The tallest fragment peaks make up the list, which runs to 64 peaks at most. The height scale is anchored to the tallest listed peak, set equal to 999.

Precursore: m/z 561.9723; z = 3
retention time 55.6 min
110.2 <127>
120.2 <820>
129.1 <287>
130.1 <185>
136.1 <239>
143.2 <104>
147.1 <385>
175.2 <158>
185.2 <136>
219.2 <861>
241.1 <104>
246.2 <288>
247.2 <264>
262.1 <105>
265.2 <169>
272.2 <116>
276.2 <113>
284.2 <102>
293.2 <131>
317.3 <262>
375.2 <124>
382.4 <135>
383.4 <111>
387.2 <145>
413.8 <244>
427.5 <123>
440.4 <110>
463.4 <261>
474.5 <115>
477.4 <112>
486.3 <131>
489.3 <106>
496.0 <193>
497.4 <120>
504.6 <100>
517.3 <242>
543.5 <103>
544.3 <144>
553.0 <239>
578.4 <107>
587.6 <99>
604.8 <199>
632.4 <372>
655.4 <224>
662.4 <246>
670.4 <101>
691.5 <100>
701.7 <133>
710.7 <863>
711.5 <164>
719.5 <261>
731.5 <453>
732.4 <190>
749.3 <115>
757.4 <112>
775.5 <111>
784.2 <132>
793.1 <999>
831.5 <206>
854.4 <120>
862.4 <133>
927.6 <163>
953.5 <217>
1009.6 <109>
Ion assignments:
| m/z | ion |
|---|---|
| 147.1 | y1 |
| 246.2 | y2 |
| 317.3 | y3 |
| 517.3 | y5 |
| 632.4 | y6 |
| 731.5 | y7 |
| 927.6 | y9 |
| 604.8 | y11^2 |
| 655.4 | y12^2 |
| 719.5 | y13^2 |
| 793.1 | y14^2 |
| 375.2 | b3 |
| 670.4 | b5 |
| 757.4 | b6 |
| 854.4 | b7 |
| 953.5 | b8 |
| 477.4 | b8^2 |
| 129.1 | y1-18 |
| 219.2 | a2 |
| 120.2 | imm. F |
| 732.4 | y7+i |
Candidate sequences: {"VFQTH[Carbamidomethyl]SPVVDSIAVK": 0.90}
Chemical formula: C76H122N20O23; Monoisotopic mass: 1682.8992 Da; Matched intensity: 49%; Backbone bonds with an ion: 13 of 14; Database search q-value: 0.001

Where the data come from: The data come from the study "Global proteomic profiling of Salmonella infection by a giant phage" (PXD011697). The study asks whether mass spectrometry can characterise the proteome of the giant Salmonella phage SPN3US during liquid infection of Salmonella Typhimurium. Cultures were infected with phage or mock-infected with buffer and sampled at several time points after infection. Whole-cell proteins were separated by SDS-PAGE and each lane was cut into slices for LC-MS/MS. Sample details: organism: Salmonella enterica serovar Typhimurium; material: cells; medium: M9CA medium with glucose. Proteins were digested with trypsin. What were the spectra measured on? Orbitrap Fusion Lumos. Low-resolution MS/MS; allow 0.5 m/z on fragment masses.